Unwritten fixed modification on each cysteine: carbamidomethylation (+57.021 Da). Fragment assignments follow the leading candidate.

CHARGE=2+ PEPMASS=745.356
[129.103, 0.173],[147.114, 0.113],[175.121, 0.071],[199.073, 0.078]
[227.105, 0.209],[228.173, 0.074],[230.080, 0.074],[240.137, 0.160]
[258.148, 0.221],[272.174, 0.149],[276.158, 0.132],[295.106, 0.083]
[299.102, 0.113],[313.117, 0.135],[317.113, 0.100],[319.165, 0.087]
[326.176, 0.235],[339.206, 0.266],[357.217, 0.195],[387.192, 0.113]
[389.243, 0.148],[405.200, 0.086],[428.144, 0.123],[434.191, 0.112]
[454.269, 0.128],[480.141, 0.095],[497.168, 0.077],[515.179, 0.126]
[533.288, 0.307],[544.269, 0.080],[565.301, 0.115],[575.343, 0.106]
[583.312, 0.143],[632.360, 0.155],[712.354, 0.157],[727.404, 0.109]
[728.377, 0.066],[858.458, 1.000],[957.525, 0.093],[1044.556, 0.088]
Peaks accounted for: 147.114 (y1 +K); 276.158 (y2 +E); 405.200 (y3 +E); 533.288 (y4 +K); 632.360 (y5 +V); 858.458 (y7 +PE); 957.525 (y8 +V); 1044.556 (y9 +S); 129.103 (y1-H2O); 258.148 (y2-H2O); 387.192 (y3-H2O); 199.073 (b2-H2O); 313.117 (b3-H2O); 428.144 (b4-H2O); 515.179 (b5-H2O); 227.105 (int(PE)); 228.173 (int(VK)); 454.269 (int(PEVK)); 583.312 (int(PEVKE)); 712.354 (int(PEVKEE))
First choice: ESNDSVPEVKEEK
Certainty: 0.99
Lower-ranked matches: n/a
Modifications: none; Chemical formula: C61H100N16O27; Matched intensity: 60%; Cleavages seen: 8 of 12; From protein: Hydroxysteroid dehydrogenase-like protein 2 (Hsdl2, Q2TPA8); Taxon: Mus musculus; Residues the ladder does not order: E1-D4, P7-E8

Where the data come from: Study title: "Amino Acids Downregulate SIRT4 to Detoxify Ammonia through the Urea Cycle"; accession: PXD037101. The sample is from Mus musculus. Protease: trypsin. The instrument was Orbitrap Fusion Lumos, and the fragmentation method was HCD.